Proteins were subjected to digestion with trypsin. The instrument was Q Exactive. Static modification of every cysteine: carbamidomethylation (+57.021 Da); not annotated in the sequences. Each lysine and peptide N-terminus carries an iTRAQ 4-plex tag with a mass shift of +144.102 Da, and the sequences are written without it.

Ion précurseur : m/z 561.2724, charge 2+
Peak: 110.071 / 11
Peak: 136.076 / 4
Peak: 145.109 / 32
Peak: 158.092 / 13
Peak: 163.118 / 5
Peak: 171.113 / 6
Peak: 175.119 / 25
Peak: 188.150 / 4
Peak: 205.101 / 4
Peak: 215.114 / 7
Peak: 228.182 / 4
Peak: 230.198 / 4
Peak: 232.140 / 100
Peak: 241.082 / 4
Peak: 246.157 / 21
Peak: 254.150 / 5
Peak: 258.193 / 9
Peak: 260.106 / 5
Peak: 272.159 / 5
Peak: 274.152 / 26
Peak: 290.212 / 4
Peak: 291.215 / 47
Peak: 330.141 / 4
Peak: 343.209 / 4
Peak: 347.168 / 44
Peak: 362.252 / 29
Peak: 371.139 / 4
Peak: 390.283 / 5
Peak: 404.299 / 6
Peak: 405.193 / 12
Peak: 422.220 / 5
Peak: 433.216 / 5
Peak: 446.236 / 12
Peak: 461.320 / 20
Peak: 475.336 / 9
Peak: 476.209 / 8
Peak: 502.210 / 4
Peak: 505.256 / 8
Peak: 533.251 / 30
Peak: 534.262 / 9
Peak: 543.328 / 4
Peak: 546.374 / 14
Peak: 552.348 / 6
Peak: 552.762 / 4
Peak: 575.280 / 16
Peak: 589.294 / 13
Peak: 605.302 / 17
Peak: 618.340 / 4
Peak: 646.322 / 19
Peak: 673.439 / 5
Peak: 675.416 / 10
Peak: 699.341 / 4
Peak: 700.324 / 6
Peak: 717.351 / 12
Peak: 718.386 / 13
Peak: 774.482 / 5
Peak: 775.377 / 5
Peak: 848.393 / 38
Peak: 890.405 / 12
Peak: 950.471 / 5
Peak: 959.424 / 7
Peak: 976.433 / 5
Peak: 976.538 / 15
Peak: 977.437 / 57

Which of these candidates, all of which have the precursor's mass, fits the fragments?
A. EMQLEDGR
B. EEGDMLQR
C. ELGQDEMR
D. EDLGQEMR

Chosen: A (EMQLEDGR). How many b and y ions match? 12 for A, 3 for B, 3 for C and 3 for D.

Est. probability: 99%
Assigned peaks: {"tag ion": 145.109, "y1-NH3": 158.092, "y1": 175.119, "y2-NH3": 215.114, "y2": 232.140, "a1": 246.157, "int MQ": 260.106, "b1": 274.152, "y3-NH3": 330.141, "y3": 347.168, "b2": 405.193, "y4": 476.209, "a3": 505.256, "b3": 533.251, "p-NH3++": 552.762, "y5": 589.294, "y6-H2O": 699.341, "y6-NH3": 700.324, "y6": 717.351, "b5": 775.377, "y7": 848.393, "b6": 890.405}